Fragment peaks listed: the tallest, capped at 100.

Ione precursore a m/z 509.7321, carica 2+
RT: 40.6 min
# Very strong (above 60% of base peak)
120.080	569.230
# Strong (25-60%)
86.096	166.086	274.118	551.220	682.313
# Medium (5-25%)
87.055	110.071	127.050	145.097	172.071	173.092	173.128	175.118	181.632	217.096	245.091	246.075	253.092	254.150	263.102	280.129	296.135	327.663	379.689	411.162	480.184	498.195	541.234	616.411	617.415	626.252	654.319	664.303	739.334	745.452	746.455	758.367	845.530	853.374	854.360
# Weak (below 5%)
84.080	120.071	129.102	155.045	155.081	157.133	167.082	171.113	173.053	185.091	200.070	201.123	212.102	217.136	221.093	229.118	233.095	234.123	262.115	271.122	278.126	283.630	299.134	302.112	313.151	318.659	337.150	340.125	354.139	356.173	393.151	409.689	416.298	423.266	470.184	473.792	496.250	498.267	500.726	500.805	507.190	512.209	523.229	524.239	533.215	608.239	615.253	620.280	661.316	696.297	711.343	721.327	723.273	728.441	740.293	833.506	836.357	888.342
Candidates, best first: {"GTHDSAIGNF": "99%"}
PTMs: none | Monoisotopic mass: 1017.4516 Da | Matched intensity: 59% | Backbone bonds with an ion: 7 of 9 | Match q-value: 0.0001 | Peptide ends: one end was not made by the enzyme | Residues whose order the peaks leave open: G1-H3
Peaks accounted for: 120.080 = Imm-F, 569.230 = b6, 86.096 = Imm-L/I, 166.086 = y1, 551.220 = b6-H2O, 682.313 = b7, 739.334 = b8, 172.071 = int(GN), 411.162 = b4, 541.234 = a6, 263.102 = y2-NH3, 110.071 = Imm-H, 498.195 = b5, 664.303 = b7-H2O, 87.055 = Imm-N, 853.374 = b9, 296.135 = b3, 253.092 = int(HD), 654.319 = a7, 280.129 = y2, 480.184 = b5-H2O, 393.151 = b4-H2O, 337.150 = y3, 171.113 = int(IG), 721.327 = b8-H2O, 340.125 = int(HDS), 711.343 = a8, 354.139 = int(THD), 836.357 = b9-NH3, 278.126 = b3-H2O, 500.726 = p-H2O++

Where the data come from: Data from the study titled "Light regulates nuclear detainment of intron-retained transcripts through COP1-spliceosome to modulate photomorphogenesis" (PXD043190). The origin of the sample is Arabidopsis thaliana. Sample conditions: genotype: DCS1 overexpression (YFP tag); treatment: immunoprecipitation bait DCS1 (YFP tag). Digestion: trypsin. These are HCD spectra acquired on Orbitrap Fusion.